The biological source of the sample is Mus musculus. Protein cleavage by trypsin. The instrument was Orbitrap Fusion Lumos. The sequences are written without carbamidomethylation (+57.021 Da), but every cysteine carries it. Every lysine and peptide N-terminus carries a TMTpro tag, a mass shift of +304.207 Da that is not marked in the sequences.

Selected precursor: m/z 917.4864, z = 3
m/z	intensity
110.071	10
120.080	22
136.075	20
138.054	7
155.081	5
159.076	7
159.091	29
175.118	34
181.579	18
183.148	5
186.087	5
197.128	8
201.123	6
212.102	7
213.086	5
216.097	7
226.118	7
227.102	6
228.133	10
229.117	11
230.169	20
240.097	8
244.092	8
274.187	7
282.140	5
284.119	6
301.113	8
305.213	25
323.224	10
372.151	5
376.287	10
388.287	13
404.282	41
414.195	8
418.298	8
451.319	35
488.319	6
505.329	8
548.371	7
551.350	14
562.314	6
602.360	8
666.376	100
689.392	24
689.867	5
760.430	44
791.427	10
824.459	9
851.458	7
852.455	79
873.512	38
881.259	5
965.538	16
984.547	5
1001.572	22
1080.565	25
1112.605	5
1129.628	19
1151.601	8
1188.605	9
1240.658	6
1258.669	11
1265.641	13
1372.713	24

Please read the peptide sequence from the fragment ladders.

The precursor at m/z 917.4864, charge 3+, has a neutral mass of 2749.437 Da.

Reading from the C-terminal end, the y series starts at water plus a proton (19.018):
y1 175.118: +156.100 = R
y2 274.187: +99.069 = V
y4 488.319: +214.132 = a gap that may be L/I + T (this step gives no order)
y5 602.360: +114.041 = N
y6 689.392: +87.032 = S
y7 760.430: +71.038 = A
y8 873.512: +113.082 = L/I
y9 1001.572: +128.060 = Q
y10 1129.628: +128.056 = Q
y11 1258.669: +129.041 = E
y12 1372.713: +114.044 = N
Final y -> MH+: 1377.73 = residues not identified by this step

From a start of one proton (1.007), the b ions read from the N-terminal end:
b1 404.282: +403.275 = V with the terminal +304.21
b2 551.350: +147.068 = F
b3 666.376: +115.026 = D
b4 852.455: +186.079 = W
b5 965.538: +113.083 = L/I
b6 1080.565: +115.027 = D
b7 1151.601: +71.036 = A
b8 1265.641: +114.040 = N

b 1265.641 plus y 1372.713 differs from the neutral mass plus two protons by 113.10 = L/I

So far the sequence reads VFDWLDANLNEQQLASN(214.132 Da)VR, with masses in place of the unread parts. L stands for leucine or isoleucine, which have the same mass.

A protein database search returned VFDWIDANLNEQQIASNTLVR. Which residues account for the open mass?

Gap 214.132 -> TL (214.132)
Whole peptide: calculated 2749.436 Da, measured 2749.437.

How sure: 99%
Fragment ions: 120.080 [F immonium] | 159.076 [internal AS] | 159.091 [W immonium] | 175.118 [y1] | 186.087 [internal AN] | 201.123 [internal ID-CO] | 216.097 [internal NT] | 228.133 [internal NL] | 229.117 [internal ID] | 244.092 [internal NE] | 274.187 [y2] | 301.113 [internal DAN] | 305.213 [cleaved tag] | 372.151 [internal NEQ] | 376.287 [a1] | 404.282 [b1] | 414.195 [internal IDAN] | 488.319 [y4] | 551.350 [b2] | 602.360 [y5] | 666.376 [b3] | 689.392 [y6] | 760.430 [y7] | 824.459 [a4] | 852.455 [b4] | 873.512 [y8] | 965.538 [b5] | 984.547 [y9-NH3] | 1001.572 [y9] | 1080.565 [b6] | 1112.605 [y10-NH3] | 1129.628 [y10] | 1151.601 [b7] | 1240.658 [y11-H2O] | 1258.669 [y11] | 1265.641 [b8] | 1372.713 [y12]